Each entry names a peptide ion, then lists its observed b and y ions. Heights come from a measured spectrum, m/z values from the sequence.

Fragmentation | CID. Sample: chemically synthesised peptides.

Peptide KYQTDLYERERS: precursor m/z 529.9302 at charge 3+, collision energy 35
262.1510 [20] y2
274.1510 [40] y4^2+
292.1656 [30] b2
420.2242 [20] b3
476.7460 [529] y7^2+
521.2719 [20] b4
547.2947 [10] y4
584.7833 [110] y9^2+
636.2988 [140] b5
648.8126 [599] y10^2+
663.8199 [30] b10^2+
730.3442 [999] y11^2+
741.8704 [40] b11^2+
749.3828 [10] b6

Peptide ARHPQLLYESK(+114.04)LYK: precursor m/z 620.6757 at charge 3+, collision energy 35
228.1455 [140] b2
295.6615 [340] b5^2+
310.1761 [170] y2
352.2036 [440] b6^2+
365.2044 [270] b3
376.7187 [30] y5^2+
408.7456 [999] b7^2+
423.2602 [170] y3
441.2400 [30] y6^2+
462.2572 [100] b4
490.2773 [460] b8^2+
522.7717 [200] y7^2+
554.7985 [559] b9^2+
579.3137 [140] y8^2+
590.3157 [300] b5
598.3146 [280] b10^2+
635.8557 [60] y9^2+
665.3981 [170] y4
699.8850 [30] y10^2+
703.3998 [230] b6
719.3835 [200] b11^2+
748.4114 [779] y11^2+
752.4301 [350] y5
775.9255 [619] b12^2+
816.4839 [340] b7
857.4572 [350] b13^2+
881.4727 [340] y6
979.5472 [60] b8
1044.5360 [480] y7
1108.5898 [20] b9
1157.6201 [130] y8
1270.7042 [50] y9

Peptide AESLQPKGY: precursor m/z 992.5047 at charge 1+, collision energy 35
367.1976 [90] y3
401.2031 [40] b4
464.2504 [999] y4
529.2617 [110] b5
592.3090 [40] y5
626.3144 [30] b6
705.3930 [40] y6
754.4094 [60] b7
792.4250 [310] y7
811.4308 [330] b8

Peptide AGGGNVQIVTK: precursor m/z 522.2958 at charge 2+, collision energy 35
186.0873 [30] b3
243.1088 [40] b4
248.1605 [480] y2
294.6894 [20] y5^2+
347.2289 [490] y3
357.1517 [90] b5
401.2451 [40] y7^2+
429.7558 [90] y8^2+
456.2201 [230] b6
458.2665 [350] y9^2+
460.3130 [390] y4
486.7773 [290] y10^2+
584.2787 [80] b7
588.3715 [999] y5
687.4399 [380] y6
697.3628 [170] b8
796.4312 [340] b9
801.4828 [160] y7
858.5043 [110] y8
897.4789 [120] b10
915.5258 [110] y9
972.5472 [20] y10

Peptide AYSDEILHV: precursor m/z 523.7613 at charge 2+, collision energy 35
235.1077 [210] b2
255.1452 [80] y2
322.1397 [40] b3
368.2292 [110] y3
406.7111 [70] y7^2+
437.1667 [100] b4
465.2218 [689] b8^2+
481.3133 [150] y4
488.2427 [210] y8^2+
566.2093 [30] b5
610.3559 [80] y5
679.2933 [90] b6
725.3828 [140] y6
792.3774 [100] b7
812.4149 [999] y7
929.4363 [120] b8
975.4782 [20] y8

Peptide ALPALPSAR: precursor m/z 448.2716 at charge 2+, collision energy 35
185.1284 [10] b2
356.2110 [999] y7^2+
430.2408 [50] y4
466.3024 [30] b5
711.4148 [50] y7

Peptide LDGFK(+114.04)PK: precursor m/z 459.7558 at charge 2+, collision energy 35
147.1128 [30] y1
229.1183 [430] b2
244.1656 [340] y2
286.1397 [70] b3
317.1896 [20] y4^2+
338.1767 [10] b5^2+
345.7003 [100] y5^2+
386.7030 [30] b6^2+
403.2138 [749] y6^2+
433.2082 [130] b4
486.3035 [470] y3
633.3719 [90] y4
675.3461 [290] b5
690.3933 [999] y5
772.3988 [30] b6
805.4203 [220] y6

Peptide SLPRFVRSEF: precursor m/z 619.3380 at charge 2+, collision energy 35
201.1234 [74] b2
428.7612 [407] b7^2+
454.2773 [444] b4
472.2773 [222] b8^2+
519.2800 [481] y8^2+
536.7985 [999] b9^2+
538.2620 [74] y4
575.8220 [74] y9^2+
601.3456 [407] b5
637.3304 [74] y5
700.4141 [111] b6
784.3988 [296] y6
856.5152 [37] b7

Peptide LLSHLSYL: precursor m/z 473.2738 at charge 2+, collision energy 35
227.1754 [160] b2
295.1652 [320] y2
314.2074 [40] b3
360.1898 [40] y6^2+
382.1973 [80] y3
407.7265 [380] b7^2+
416.7318 [120] y7^2+
451.2664 [290] b4
495.2813 [40] y4
564.3504 [110] b5
632.3402 [30] y5
651.3824 [390] b6
719.3723 [589] y6
814.4457 [999] b7
832.4564 [100] y7

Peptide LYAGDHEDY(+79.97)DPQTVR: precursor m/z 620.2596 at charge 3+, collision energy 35
274.1874 [10] y2
277.1547 [150] b2
300.6768 [130] y5^2+
348.1918 [40] b3
358.1903 [20] y6^2+
375.2350 [60] y3
393.6745 [20] b7^2+
451.1880 [20] b8^2+
479.7051 [10] y7^2+
503.2936 [40] y4
520.2402 [10] b5
537.2186 [20] y8^2+
572.7028 [100] b9^2+
600.3464 [300] y5
601.7399 [140] y9^2+
630.2162 [90] b10^2+
657.2991 [20] b6
670.2693 [30] y10^2+
715.3734 [20] y6
727.7828 [20] y11^2+
742.7719 [20] b12^2+
756.2936 [210] y12^2+
786.3417 [10] b7
791.8121 [999] y13^2+
842.8300 [20] b14^2+
873.3438 [220] y14^2+
958.4030 [10] y7
1073.4299 [10] y8
1144.3983 [10] b9
1259.4253 [70] b10